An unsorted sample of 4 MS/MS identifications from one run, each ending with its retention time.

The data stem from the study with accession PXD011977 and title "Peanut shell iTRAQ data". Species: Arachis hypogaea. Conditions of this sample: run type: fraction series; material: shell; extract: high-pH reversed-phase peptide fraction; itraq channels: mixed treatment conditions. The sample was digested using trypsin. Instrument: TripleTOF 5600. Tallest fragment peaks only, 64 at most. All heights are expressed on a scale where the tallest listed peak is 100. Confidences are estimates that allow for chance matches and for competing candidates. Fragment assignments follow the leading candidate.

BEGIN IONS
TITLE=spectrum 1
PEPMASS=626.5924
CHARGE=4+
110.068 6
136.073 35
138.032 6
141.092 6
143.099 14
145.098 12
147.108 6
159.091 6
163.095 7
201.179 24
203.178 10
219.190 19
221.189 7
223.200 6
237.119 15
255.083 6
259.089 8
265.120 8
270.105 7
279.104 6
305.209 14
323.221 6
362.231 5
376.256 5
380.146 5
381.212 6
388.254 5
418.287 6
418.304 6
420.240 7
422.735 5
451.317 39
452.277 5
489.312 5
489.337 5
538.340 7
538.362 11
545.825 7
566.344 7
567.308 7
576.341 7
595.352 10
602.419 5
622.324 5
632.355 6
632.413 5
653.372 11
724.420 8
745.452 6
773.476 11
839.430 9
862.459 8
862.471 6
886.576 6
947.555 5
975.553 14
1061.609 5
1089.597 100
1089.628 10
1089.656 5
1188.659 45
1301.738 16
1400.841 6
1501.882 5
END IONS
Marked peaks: 1089.597 (b7), 1188.659 (b8), 451.317 (y1), 136.073 (imm Y), 1301.738 (b9), 975.553 (b6), 653.372 (y3), 839.430 (y5), 265.120 (internal-TY), 724.420 (y4), 538.340 (y2), 576.341 (b2), 1400.841 (b10), 381.212 (b4++), 862.471 (b5), 380.146 (internal-TYD), 422.735 (b5-H2O++), 1501.882 (b11), 947.555 (a6)
Candidate sequences:
  [+304.2054]-RN[+0.9840]GQTLNVLVTYDAN[+0.9840]SK[+304.2054]: 0.90
Recorded at 40.3 min

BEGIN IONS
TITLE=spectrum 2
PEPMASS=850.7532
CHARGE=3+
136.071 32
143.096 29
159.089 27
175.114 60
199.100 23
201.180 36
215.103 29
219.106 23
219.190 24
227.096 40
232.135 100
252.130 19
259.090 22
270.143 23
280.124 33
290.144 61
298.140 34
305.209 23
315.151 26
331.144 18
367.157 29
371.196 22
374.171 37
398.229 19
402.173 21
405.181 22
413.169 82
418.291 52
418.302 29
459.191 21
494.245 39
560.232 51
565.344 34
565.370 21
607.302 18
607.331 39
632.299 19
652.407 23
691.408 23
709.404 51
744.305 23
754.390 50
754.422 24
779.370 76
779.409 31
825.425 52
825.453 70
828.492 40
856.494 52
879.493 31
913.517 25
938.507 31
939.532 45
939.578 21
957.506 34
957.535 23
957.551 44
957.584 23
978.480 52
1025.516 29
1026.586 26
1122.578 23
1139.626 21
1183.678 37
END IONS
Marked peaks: 779.370 (y6), 290.144 (y2), 856.494 (b5), 978.480 (y8), 939.532 (b6-H2O), 374.171 (internal-PEF), 418.302 (b1), 691.408 (b4-H2O), 957.535 (b6), 652.407 (b3), 405.181 (y3), 371.196 (internal-LEQ), 565.370 (b2), 632.299 (y5)
Candidate sequences:
  [+304.2054]-IFSGFTPEFLEQAFQVDDR: 0.99
Recorded at 60.2 min

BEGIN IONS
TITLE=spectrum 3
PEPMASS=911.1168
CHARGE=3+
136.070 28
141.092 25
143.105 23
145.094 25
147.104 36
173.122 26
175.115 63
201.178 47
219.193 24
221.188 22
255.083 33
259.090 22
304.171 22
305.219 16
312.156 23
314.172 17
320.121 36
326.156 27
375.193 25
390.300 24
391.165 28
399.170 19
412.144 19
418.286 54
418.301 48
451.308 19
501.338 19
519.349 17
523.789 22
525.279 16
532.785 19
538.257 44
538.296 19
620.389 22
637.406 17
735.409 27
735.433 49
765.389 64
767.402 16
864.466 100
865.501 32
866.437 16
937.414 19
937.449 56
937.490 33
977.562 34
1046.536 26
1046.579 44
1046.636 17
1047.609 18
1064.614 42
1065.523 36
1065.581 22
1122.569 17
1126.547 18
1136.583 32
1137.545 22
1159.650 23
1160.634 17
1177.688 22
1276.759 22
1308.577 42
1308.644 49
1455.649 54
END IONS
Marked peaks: 864.466 (b5), 765.389 (y6), 937.449 (y8), 1455.649 (y13), 418.301 (b1), 538.257 (y4), 1046.579 (b7-H2O), 1308.577 (y12), 320.121 (internal-FGD), 977.562 (b6), 735.409 (b4), 375.193 (y3), 390.300 (a1), 1159.650 (b8-H2O), 620.389 (b3), 501.338 (b2-H2O), 519.349 (b2)
Candidate sequences:
  [+304.2054]-ITTDEISIVFGDAQGN[+0.9840]QVYAER: 0.98
Recorded at 49.1 min

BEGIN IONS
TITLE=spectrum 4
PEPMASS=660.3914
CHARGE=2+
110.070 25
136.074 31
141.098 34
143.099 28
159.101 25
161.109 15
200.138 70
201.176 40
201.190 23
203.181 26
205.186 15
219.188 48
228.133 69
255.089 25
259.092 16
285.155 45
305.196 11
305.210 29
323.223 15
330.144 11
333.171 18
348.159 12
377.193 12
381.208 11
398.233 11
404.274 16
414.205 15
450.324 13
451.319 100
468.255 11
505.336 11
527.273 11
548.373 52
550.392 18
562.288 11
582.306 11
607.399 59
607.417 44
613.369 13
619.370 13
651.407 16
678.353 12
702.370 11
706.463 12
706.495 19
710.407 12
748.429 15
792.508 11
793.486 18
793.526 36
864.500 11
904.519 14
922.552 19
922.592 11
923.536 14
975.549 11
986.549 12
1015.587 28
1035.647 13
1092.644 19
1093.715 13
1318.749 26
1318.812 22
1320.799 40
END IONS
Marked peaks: 451.319 (y1), 200.138 (a2), 228.133 (b2), 607.399 (y3), 285.155 (b3), 305.210 (whole tag), 922.552 (y6), 1092.644 (y8), 550.392 (y2), 904.519 (y6-H2O), 1035.647 (y7), 706.463 (y4), 398.233 (b4), 381.208 (b4-NH3), 527.273 (b5)
Candidate sequences:
  NIGLESVGVK[+304.2054]: 0.99
Recorded at 18.4 min